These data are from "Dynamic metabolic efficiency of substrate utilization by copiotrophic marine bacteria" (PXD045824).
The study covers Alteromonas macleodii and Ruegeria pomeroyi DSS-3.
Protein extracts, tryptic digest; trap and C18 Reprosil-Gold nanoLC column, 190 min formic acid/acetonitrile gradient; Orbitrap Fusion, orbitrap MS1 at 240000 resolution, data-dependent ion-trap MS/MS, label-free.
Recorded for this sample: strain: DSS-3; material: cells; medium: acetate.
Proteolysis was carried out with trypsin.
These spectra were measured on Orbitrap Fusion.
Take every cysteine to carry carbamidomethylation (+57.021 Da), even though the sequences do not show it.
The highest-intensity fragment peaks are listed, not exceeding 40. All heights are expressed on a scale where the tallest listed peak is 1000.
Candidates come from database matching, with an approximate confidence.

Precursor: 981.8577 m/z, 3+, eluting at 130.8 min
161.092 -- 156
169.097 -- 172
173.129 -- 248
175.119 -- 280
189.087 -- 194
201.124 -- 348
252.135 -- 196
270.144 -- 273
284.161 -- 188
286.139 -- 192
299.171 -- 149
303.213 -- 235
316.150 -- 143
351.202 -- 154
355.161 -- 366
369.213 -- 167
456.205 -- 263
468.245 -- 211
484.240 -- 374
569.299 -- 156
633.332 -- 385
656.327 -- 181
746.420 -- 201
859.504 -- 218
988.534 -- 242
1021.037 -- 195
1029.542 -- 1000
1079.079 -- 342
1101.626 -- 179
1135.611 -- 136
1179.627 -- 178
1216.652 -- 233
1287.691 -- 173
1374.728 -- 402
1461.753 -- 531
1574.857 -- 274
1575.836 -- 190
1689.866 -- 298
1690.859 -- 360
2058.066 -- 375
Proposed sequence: TSIDGLSIVPATVDLSSADIELISNEKR - firm
Modified residues: none
Molecular formula: C126H215N33O47
Error: +2.2 ppm
Share of listed intensity explained: 88%
Bond coverage: 17 of 27
Neutral mass: 2942.551 Da
Stretches of unproven order: T1-S2, I3-S7, P10-V13, S24-E26
Fragment annotation: 175.119 is y1+, 303.213 is y2+, 633.332 is y5+, 746.420 is y6+, 859.504 is y7+, 988.534 is y8+, 1101.626 is y9+, 1216.652 is y10+, 1287.691 is y11+, 1374.728 is y12+, 1461.753 is y13+, 1574.857 is y14+, 1689.866 is y15+, 2058.066 is y19+, 1029.542 is y19++, 1079.079 is y20++, 1135.611 is y21++, 189.087 is b2+, 1021.037 is y19-NH3++, 284.161 is b3-H2O+, 456.205 is b5-H2O+, 569.299 is b6-H2O+, 656.327 is b7-H2O+, 161.092 is a2+, 169.097 is PA internal, 173.129 is SI-CO internal, 201.124 is SI internal, 252.135 is PAT-H2O internal, 270.144 is PAT internal, 286.139 is IDG internal, 316.150 is SID internal, 369.213 is VPAT internal, 484.240 is PATVD internal, 1690.859 is y15+ iso1